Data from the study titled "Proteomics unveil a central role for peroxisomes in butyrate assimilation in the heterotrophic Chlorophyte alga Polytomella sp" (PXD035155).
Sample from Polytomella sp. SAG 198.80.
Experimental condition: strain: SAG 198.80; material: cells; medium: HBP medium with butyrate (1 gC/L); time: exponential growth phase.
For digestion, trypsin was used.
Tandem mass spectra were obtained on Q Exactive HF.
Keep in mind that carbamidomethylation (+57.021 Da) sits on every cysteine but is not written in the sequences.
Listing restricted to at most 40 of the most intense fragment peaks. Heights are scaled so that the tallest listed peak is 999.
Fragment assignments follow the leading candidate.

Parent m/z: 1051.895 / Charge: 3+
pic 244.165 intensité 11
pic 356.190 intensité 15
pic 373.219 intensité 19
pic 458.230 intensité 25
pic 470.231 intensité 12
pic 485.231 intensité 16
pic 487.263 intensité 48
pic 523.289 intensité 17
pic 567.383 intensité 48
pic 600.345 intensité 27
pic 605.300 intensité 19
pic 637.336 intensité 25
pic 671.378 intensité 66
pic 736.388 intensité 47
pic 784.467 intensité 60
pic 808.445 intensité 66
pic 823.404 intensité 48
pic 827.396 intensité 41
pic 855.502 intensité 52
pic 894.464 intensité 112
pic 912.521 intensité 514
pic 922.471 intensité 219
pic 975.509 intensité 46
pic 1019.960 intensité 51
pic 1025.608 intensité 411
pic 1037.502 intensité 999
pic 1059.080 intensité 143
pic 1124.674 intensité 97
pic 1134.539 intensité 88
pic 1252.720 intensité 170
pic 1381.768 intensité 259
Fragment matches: y3-NH3 = 356.190 | y3 = 373.219 | b4 = 458.230 | y4-NH3 = 470.231 | y4 = 487.263 | y5 = 600.345 | b5 = 605.300 | y6 = 671.378 | y7 = 784.467 | b7 = 823.404 | y8 = 855.502 | y9 = 912.521 | b8 = 922.471 | y10 = 1025.608 | b9 = 1037.502 | y20²⁺ = 1059.080 | y11 = 1124.674 | b10 = 1134.539 | y12 = 1252.720 | y13 = 1381.768
ID: SRVDFAFVDPPTLNNVEQVLGAIAINPTR (high, 99%)
Mods: none
Matched intensity: 87%
Cleavages seen: 17 of 28
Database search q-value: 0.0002
Source protein: Large ribosomal subunit protein mL45 (PPAR00522_LOCUS14007, A0A7S0YJB0)
Order not shown by the fragments: S1-D4, A6-F7, P11-V16, P27-R29